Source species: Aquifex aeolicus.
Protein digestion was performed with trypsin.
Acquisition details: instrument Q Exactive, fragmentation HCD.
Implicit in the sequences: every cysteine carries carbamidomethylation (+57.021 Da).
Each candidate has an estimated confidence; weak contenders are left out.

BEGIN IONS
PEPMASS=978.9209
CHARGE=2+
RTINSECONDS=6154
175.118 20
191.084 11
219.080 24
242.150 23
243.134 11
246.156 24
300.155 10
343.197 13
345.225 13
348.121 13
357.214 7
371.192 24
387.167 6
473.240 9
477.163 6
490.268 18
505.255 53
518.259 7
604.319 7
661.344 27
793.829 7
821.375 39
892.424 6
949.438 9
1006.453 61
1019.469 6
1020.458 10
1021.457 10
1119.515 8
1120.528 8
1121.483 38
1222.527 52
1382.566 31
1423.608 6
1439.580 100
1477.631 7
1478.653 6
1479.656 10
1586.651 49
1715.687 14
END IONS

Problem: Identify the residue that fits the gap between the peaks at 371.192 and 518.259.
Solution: Measured gap 147.067 versus residue mass 147.068: a match to phenylalanine (F).

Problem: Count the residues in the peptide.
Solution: It contains 18 residues.

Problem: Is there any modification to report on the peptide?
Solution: Nope.

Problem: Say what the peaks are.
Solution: {"y13": 1439.580, "y9": 1006.453, "y4": 505.255, "y11": 1222.527, "y14": 1586.651, "y7": 821.375, "y10": 1121.483, "y12": 1382.566, "y6": 661.344, "y2": 246.156, "b4": 371.192, "b3": 242.150, "y1": 175.118, "a5": 490.268, "y15": 1715.687, "a4": 343.197, "y3": 345.225, "internal IE": 243.134, "internal GIE": 300.155, "y8": 949.438, "y14 2+": 793.829, "b5": 518.259, "y5": 604.319}

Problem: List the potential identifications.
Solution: {"AGIEFGCTDGQCGVCVAR": "high, 99%"}

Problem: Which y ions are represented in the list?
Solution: y1, y2, y3, y4, y5, y6, y7, y8, y9, y10, y11, y12, y13, y14 and y15.

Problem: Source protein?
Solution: Ferredoxin-1 (fdx1, O67065), residues 28 to 45.